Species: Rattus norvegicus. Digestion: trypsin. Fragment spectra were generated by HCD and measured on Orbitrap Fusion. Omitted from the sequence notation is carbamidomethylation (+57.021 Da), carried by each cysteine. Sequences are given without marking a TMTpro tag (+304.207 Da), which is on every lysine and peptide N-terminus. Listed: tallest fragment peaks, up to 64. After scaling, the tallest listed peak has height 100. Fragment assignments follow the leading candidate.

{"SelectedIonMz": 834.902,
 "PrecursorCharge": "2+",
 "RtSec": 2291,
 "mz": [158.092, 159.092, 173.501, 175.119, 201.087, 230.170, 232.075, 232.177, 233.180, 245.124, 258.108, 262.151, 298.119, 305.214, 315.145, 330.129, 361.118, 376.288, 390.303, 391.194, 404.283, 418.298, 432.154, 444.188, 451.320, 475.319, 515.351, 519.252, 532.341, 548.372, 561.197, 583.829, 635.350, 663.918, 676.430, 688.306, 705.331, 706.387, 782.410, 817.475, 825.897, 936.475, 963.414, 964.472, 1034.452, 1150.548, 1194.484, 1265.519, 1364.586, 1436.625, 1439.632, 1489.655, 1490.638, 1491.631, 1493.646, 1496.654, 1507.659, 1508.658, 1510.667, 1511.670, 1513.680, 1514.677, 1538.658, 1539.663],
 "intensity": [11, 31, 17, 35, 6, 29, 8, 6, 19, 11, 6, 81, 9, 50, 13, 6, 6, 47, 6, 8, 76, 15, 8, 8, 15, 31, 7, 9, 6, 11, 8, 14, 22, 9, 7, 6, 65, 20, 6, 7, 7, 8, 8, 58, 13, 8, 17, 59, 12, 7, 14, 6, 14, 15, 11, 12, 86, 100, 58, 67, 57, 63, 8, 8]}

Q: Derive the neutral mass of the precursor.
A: The expression (m/z − 1.00728) × 2 evaluates to 1667.789 Da.

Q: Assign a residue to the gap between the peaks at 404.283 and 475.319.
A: That is a gap of 71.036, so it matches alanine (A) (residue mass 71.037).

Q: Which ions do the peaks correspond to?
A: 158.092 -> y1-NH3, 159.092 -> imm. W, 175.119 -> y1, 201.087 -> int AE, 232.075 -> int AC, 245.124 -> y2-NH3, 258.108 -> int QE, 262.151 -> y2, 305.214 -> tag ion, 315.145 -> int WQ, 330.129 -> int AEE, 361.118 -> int CAE, 376.288 -> a1, 391.194 -> y3, 404.283 -> b1, 432.154 -> int ACAE, 444.188 -> int EWQ, 475.319 -> b2, 519.252 -> y4, 635.350 -> b3, 688.306 -> y5-NH3, 705.331 -> y5, 706.387 -> b4, 825.897 -> prec-H2O++, 936.475 -> a6, 963.414 -> y7, 964.472 -> b6, 1034.452 -> y8, 1150.548 -> b7, 1194.484 -> y9, 1265.519 -> y10

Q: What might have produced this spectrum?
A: VACAEEWQESR
Probability: 0.99

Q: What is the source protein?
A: TIP41-like protein (Tiprl, A2VCX1), residues 85 to 95 (not unique: other genes encoding it, 1).